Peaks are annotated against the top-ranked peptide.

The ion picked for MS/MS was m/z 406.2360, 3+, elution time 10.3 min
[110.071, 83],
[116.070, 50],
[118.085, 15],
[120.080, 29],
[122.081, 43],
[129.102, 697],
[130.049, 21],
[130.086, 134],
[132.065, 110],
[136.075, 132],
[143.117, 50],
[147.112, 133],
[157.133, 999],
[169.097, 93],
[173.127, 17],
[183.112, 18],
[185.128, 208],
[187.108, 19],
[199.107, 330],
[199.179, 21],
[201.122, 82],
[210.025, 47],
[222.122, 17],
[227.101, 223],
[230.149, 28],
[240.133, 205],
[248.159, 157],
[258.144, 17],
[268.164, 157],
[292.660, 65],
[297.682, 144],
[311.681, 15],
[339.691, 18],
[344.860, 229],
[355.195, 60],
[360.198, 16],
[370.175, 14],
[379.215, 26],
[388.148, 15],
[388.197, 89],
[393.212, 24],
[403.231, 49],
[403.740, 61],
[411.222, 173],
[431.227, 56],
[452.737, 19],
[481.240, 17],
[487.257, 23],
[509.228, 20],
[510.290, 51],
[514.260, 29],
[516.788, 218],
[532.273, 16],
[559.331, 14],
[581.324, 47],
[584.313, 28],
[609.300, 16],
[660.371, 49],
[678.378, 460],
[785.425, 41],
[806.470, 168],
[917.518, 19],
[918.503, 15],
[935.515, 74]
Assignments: 147.11 -> y(1) +K | 248.16 -> y(2) +T | 510.29 -> y(4) +VY | 581.32 -> y(5) +A | 678.38 -> y(6) +P | 339.69 -> y(6)++ | 935.52 -> y(8) +EK | 516.79 -> y(9)++ +P | 344.86 -> y(9)+++ | 185.13 -> b(2) +AL | 411.22 -> b(4) +PE | 806.47 -> b(8) | 403.74 -> b(8)++ | 129.10 -> y(1)-H2O | 130.09 -> y(1)-NH3 | 230.15 -> y(2)-H2O | 116.07 -> y(2)-NH3++ | 660.37 -> y(6)-H2O | 393.21 -> b(4)-H2O | 157.13 -> a(2) | 169.10 -> internal PA | 199.11 -> internal PE-CO | 227.10 -> internal PE | 240.13 -> internal EK-H2O | 258.14 -> internal EK | 268.16 -> internal PAV | 355.20 -> internal PEK | 431.23 -> internal PAVY | 532.27 -> internal PAVYT | 136.08 -> imm Y
Assignment: ALPEKPAVYTK
Conf.: high, 99%
PTMs: none
Molecular formula: C57H93N13O16
Mass error: -0.1 ppm
Share of listed intensity explained: 81%
Protein's organism: Homo sapiens
Measured neutral mass: 1215.686 Da

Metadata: Origin (species): Homo sapiens. Fragmentation | HCD.